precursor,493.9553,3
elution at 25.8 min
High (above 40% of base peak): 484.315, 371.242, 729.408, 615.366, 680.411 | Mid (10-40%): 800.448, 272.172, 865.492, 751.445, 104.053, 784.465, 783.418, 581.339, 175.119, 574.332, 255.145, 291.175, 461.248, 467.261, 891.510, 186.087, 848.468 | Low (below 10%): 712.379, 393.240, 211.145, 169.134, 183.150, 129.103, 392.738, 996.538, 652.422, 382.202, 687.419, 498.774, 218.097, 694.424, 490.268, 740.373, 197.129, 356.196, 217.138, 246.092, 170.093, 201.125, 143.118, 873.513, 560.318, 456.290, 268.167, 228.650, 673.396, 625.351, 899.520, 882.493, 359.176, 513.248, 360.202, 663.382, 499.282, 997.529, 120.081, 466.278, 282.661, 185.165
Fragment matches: 175.119 y1 +R; 272.172 y2 +P; 371.242 y3 +V; 615.366 y5 +MI; 729.408 y6 +N; 800.448 y7 +A; 899.520 y8 +V; 581.339 b5; 291.175 b5++; 680.411 b6 +V; 751.445 b7 +A; 865.492 b8 +N; 996.538 b9 +M; 498.774 b9++; 255.145 y2-NH3; 712.379 y6-NH3; 783.418 y7-NH3; 882.493 y8-NH3; 490.268 y9-NH3++; 120.081 b2-H2O++; 466.278 b4-H2O; 467.261 b4-NH3; 282.661 b5-NH3++; 663.382 b6-NH3; 848.468 b8-NH3; 169.134 internal-PV-CO; 183.150 internal-LP-CO; 186.087 internal-AN; 197.129 internal-PV; 211.145 internal-LP; 218.097 internal-NM-CO; 246.092 internal-NM; 268.167 internal-PVA; 356.196 internal-QNL; 359.176 internal-NMI; 513.248 internal-PVANM; 104.053 imm. M
ID: KQNLPVANMIVPR
Reliability: 99%
Other possibilities: n/a
Elemental formula: C65H114N20O17S
Calculated mass: 1478.8392 Da
Mass error: +3.3 ppm
Cleavages seen: 8 of 12
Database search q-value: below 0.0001
Protein: 2,3-bisphosphoglycerate-independent phosphoglycerate mutase (apgM, Q6LXB3)
Position in protein: 209-221
Species: Methanococcus maripaludis
Order not shown by the fragments: K1-P5
Likely interfering peptide: GKQAPVIPLITGQR [z=3] - 360.202 y3; 461.248 y4; 574.332 y5; 687.419 y6; 694.424 b7; 784.465 y7

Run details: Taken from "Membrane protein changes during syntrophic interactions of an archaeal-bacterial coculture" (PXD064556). The study's record names Nitratidesulfovibrio vulgaris str. Hildenborough and Methanococcus maripaludis S2. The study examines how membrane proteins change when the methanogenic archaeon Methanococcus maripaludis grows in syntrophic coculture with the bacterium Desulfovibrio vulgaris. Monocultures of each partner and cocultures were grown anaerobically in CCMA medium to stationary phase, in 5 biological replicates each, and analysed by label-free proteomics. Experimental condition: treatment: monoculture; material: whole cells; medium: CCMA medium, anaerobic, 37 °C; time: stationary phase. The digesting enzyme was trypsin. The peptide ions were fragmented by HCD; the mass spectrometer was Orbitrap Exploris 480.